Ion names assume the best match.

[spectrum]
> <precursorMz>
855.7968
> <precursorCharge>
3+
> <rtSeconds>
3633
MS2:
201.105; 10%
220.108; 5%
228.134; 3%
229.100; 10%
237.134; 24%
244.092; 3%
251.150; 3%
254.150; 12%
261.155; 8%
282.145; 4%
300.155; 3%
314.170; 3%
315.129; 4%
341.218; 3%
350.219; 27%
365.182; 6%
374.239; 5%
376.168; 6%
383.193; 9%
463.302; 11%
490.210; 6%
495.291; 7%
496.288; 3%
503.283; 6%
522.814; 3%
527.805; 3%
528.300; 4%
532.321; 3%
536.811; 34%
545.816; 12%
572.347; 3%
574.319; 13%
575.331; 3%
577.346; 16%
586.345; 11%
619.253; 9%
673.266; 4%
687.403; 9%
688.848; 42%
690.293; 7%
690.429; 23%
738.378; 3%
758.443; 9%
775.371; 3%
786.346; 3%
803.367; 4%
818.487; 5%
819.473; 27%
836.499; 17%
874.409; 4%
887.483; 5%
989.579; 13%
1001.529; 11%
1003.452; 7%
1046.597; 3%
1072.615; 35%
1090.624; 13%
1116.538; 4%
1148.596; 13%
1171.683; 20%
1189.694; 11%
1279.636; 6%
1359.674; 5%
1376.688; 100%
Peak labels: 261.155 = y2 | 374.239 = y3 | 503.283 = y4 | 574.319 = y5 | 687.403 = y6 | 758.443 = y7 | 887.483 = y8 | 1001.529 = y9 | 1148.596 = y10 | 1279.636 = y11 | 1376.688 = y12 | 688.848 = y12++ | 738.378 = y13++ | 237.134 = b2 | 350.219 = b3 | 463.302 = b4 | 577.346 = b5 | 690.429 = b6 | 819.473 = b7 | 989.579 = b8 | 495.291 = b8++ | 1090.624 = b9 | 545.816 = b9++ | 1189.694 = b10 | 1072.615 = b9-H2O | 536.811 = b9-H2O++ | 1171.683 = b10-H2O | 586.345 = b10-H2O++ | 201.105 = internal PM-CO | 228.134 = internal IN | 229.100 = internal PM | 244.092 = internal NE | 251.150 = internal HI | 282.145 = internal EK[Acetyl]-H2O | 300.155 = internal EK[Acetyl] | 314.170 = internal EAL | 315.129 = internal NEA | 341.218 = internal IIN | 376.168 = internal PMF | 490.210 = internal PMFN | 619.253 = internal PMFNE | 690.293 = internal PMFNEA
Peptide candidates:
  VHIINLEK[Acetyl]TVPMFNEALAELNK, probable
Modifications: acetylation on K8; Chemical formula: C116H189N29O34S; Monoisotopic mass: 2564.3672 Da; Matched intensity: 84%; Cleavages seen: 19 of 21; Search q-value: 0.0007; Neutral mass: 2564.369 Da; Residues the ladder does not order: V1-H2, N21-K22

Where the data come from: Sample details: method: data-dependent acquisition. The proteins had been digested by trypsin. Acquired with HCD fragmentation.